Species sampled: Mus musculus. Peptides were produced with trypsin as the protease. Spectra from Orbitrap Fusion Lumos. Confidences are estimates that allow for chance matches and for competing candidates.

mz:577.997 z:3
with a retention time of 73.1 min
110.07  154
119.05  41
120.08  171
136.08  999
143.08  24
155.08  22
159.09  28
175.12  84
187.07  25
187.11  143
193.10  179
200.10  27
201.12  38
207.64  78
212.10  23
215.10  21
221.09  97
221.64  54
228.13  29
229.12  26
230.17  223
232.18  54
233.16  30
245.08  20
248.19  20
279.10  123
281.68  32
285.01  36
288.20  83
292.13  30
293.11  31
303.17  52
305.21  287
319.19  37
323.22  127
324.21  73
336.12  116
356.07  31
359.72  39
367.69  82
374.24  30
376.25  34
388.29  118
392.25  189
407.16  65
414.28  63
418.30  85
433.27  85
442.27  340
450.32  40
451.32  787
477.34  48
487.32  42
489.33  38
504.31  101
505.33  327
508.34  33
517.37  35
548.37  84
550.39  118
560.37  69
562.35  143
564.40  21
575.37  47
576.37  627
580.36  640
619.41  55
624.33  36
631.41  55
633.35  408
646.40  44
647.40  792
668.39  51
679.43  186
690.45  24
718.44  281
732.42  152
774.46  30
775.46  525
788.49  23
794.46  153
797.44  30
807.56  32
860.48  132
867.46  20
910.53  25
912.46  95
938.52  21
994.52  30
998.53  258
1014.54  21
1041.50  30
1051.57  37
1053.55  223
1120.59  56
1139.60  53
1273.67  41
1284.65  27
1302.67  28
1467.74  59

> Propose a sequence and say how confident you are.
(+304.21)-SLAAAGYDVEK(+304.21) - confident, 99%

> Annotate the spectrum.
136.08 imm(Y); 647.40 b4; 451.32 y1; 580.36 y2; 576.37 b3; 775.46 b6; 505.33 b2; 305.21 whole tag; 718.44 b5; 1053.55 b8; 392.25 b1; 679.43 y3; 193.10 int(GY-CO); 794.46 y4; 562.35 y2-H2O; 187.11 int(DV-CO); 279.10 int(YD); 336.12 int(GYD); 221.09 int(GY); 548.37 a3; 407.16 int(AGYD); 619.41 a4; 477.34 a2; 487.32 b2-H2O; 201.12 int(VE-CO); 281.68 y2-H2O 2+; 292.13 int(AGY); 200.10 int(AAG); 229.12 int(VE); 910.53 a7; 690.45 a5; 143.08 int(AA); 938.52 b7; 215.10 int(DV); 1014.54 y6